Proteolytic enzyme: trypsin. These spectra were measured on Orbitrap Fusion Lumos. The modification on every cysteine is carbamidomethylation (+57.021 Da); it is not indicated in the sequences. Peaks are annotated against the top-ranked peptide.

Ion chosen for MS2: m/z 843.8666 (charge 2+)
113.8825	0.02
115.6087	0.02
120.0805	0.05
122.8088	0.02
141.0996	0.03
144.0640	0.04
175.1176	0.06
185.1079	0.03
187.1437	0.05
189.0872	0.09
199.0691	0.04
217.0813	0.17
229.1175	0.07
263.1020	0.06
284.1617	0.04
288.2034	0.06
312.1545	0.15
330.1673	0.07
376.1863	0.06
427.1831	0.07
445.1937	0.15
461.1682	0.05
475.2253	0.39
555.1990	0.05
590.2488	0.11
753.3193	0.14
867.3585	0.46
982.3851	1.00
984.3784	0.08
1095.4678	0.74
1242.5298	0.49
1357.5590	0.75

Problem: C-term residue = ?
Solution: R, that is, arginine.

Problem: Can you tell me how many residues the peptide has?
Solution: Number of residues: 14.

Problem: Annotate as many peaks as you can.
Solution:
m/z 175.1176: y1
m/z 475.2253: y4
m/z 590.2488: y5
m/z 753.3193: y6
m/z 867.3585: y7
m/z 982.3851: y8
m/z 1095.4678: y9
m/z 1242.5298: y10
m/z 1357.5590: y11
m/z 217.0813: b2
m/z 330.1673: b3
m/z 445.1937: b4
m/z 199.0691: b2-18
m/z 312.1545: b3-18
m/z 427.1831: b4-18
m/z 189.0872: a2
m/z 229.1175: int. ID
m/z 263.1020: int. DF
m/z 376.1863: int. IDF
m/z 120.0805: immonium F

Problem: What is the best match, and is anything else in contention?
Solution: DTIDFIDNYDGNER, probability 0.99

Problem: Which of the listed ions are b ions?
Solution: b2, b3 and b4.

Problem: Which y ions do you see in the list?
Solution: y1, y4, y5, y6, y7, y8, y9, y10 and y11.